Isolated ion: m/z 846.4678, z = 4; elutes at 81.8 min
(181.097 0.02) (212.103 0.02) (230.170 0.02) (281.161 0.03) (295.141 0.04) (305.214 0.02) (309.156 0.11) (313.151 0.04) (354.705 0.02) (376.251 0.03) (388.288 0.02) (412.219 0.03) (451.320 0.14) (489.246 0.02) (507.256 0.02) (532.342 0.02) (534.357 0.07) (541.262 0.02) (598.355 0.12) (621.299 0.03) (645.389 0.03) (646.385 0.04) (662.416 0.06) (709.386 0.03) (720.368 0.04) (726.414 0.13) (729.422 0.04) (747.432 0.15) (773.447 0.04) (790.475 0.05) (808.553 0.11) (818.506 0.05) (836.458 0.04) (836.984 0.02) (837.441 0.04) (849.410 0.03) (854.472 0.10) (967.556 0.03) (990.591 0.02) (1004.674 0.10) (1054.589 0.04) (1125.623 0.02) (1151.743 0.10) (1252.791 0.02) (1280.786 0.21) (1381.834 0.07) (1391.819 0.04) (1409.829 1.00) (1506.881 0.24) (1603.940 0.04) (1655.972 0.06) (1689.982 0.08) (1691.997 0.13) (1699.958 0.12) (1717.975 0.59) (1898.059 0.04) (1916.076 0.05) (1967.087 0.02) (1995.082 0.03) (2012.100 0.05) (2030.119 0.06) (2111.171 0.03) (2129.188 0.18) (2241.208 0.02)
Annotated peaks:
1409.83  b7+
1717.98  b10+
1506.88  b8+
1280.79  b6+
2129.19  b14+
451.32  y1+
726.41  y3+
1699.96  b10-H2O+
598.36  y2+
808.55  b2+
309.16  internal PPN
1004.67  b4+
1151.74  b5+
854.47  y4+
1689.98  a10+
534.36  y2-CH4SO+
1381.83  a7+
662.42  y3-CH4SO+
2030.12  b13+
2012.10  b13-H2O+
1916.08  b12+
790.48  y4-CH4SO+
313.15  internal NPT
1898.06  b12-H2O+
837.44  y4-NH3+
1054.59  y6+
1603.94  b9+
1391.82  b7-H2O+
295.14  internal NPT-H2O
836.46  y4-H2O+
967.56  y5+
709.39  y3-NH3+
621.30  internal PPNPTN
412.22  internal PTNV
2111.17  b14-H2O+
376.25  b1+
990.59  y6-CH4SO+
1125.62  y7+
507.26  internal PPNPT
305.21  tag ion
541.26  internal PTNVE
2241.21  b15-NH3+
212.10  internal PN
1252.79  a6+
Best match: [TMTpro]-AK[TMTpro]PVFEEPPNPTNVEASLQQM[Oxidation]K[TMTpro] [very strong]
Mods: a TMTpro tag on the N-terminus, a TMTpro tag on K2, oxidation on M21 and a TMTpro tag on K22; Error: -0.1 ppm; Intensity explained: 84%; Bonds covered: 19 of 21; Protein: Tropomodulin-2 (Tmod2, P70566); Residues: 172-193; Residues whose order the peaks leave open: P3-V4, P11-T12

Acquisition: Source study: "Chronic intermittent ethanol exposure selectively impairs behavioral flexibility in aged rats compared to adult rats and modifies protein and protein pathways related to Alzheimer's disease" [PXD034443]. Species sampled: Rattus norvegicus. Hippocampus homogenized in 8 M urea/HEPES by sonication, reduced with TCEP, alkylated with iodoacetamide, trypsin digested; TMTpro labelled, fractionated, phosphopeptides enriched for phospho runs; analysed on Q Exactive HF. The sample: material: hippocampus; time: young adult (8 weeks old at start); tmt mix: ethanol gavage and water gavage rats; fraction: 6. Digestion of the proteins employed trypsin. Instrument used: Q Exactive HF.